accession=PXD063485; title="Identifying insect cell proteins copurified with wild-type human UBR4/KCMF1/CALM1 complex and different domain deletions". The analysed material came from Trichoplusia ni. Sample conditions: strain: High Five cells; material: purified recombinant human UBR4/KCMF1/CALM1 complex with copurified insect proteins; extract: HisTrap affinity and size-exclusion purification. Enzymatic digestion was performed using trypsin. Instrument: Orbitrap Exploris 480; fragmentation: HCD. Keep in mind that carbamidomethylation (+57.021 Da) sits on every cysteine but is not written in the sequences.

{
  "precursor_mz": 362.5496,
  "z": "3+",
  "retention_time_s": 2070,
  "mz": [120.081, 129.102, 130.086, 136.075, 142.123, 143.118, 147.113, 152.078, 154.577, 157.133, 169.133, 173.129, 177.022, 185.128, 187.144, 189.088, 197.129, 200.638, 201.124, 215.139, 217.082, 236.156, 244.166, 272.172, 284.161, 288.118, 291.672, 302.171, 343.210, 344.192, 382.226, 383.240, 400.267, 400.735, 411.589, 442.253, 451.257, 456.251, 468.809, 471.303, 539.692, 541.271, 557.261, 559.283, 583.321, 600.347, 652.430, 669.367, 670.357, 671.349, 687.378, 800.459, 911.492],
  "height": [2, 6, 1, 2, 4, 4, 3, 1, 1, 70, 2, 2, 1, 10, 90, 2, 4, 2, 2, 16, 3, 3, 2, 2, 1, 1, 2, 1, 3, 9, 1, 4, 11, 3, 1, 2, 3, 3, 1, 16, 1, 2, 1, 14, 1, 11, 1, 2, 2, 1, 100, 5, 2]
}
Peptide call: AITISEAPRK
Match confidence: 99%
Not ruled out: n/a
Molecular formula: C47H84N14O15
Error: +2.7 ppm
Bonds covered: 7 of 9
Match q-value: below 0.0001
Observed mass: 1084.627 Da
Fragment annotation: [(687.378, "y6"), (187.144, "IT-CO internal"), (157.133, "a2"), (215.139, "IT internal"), (471.303, "y4"), (400.267, "y3"), (600.347, "y5"), (185.128, "b2"), (344.192, "y6^2"), (129.102, "y1-H2O"), (800.459, "y7"), (383.240, "y3-NH3"), (197.129, "IT-H2O internal"), (400.735, "y7^2"), (451.257, "y8^2"), (217.082, "SE internal"), (147.113, "y1"), (236.156, "y4^2"), (189.088, "SE-CO internal"), (669.367, "y6-H2O"), (670.357, "y6-NH3"), (173.129, "IS-CO internal"), (291.672, "y5-H2O^2"), (201.124, "IS internal"), (442.253, "y8-H2O^2"), (200.638, "y3^2"), (284.161, "TIS-H2O internal"), (302.171, "TIS internal"), (288.118, "SEA internal"), (130.086, "y1-NH3"), (583.321, "y5-NH3")]